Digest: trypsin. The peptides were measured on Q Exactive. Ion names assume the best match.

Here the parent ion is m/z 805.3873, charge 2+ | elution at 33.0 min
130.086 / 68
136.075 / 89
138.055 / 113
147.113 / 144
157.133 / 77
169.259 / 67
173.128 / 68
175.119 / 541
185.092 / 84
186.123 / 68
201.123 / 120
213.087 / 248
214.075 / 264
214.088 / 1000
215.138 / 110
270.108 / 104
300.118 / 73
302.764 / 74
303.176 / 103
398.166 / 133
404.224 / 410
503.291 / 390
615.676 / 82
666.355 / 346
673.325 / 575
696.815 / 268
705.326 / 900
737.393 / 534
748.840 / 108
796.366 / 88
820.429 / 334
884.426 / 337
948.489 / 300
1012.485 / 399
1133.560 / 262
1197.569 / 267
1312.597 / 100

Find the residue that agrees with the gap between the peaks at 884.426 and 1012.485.
The spacing of 128.059 matches glutamine (Q), whose residue mass is 128.059.

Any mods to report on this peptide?
Yes, it carries oxidation on M8.

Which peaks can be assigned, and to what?
| m/z | ion |
|---|---|
| 175.119 | y1 |
| 303.176 | y2 |
| 404.224 | y3 |
| 503.291 | y4 |
| 666.355 | y5 |
| 737.393 | y6 |
| 884.426 | y7 |
| 1012.485 | y8 |
| 1197.569 | y10 |
| 1312.597 | y11 |
| 705.326 | y12++ |
| 748.840 | y13++ |
| 201.123 | b2 |
| 820.429 | y7-CH4SO |
| 948.489 | y8-CH4SO |
| 1133.560 | y10-CH4SO |
| 673.325 | y12-CH4SO++ |
| 696.815 | y12-NH3++ |
| 173.128 | a2 |
| 185.092 | int SP |
| 213.087 | int PD |
| 270.108 | int PDG |
| 300.118 | int SPD |
| 398.166 | int PDGQ |
| 136.075 | imm. Y |

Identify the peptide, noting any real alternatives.
ISPDGQQM(+15.99)AYVTQR (confidence 0.99)

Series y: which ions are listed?
y1, y2, y3, y4, y5, y6, y7, y8, y10, y11, y12 and y13.

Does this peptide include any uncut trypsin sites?
No.

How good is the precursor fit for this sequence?
The m/z calculates to 805.3856, so the error is +2.1 ppm.

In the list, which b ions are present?
b2.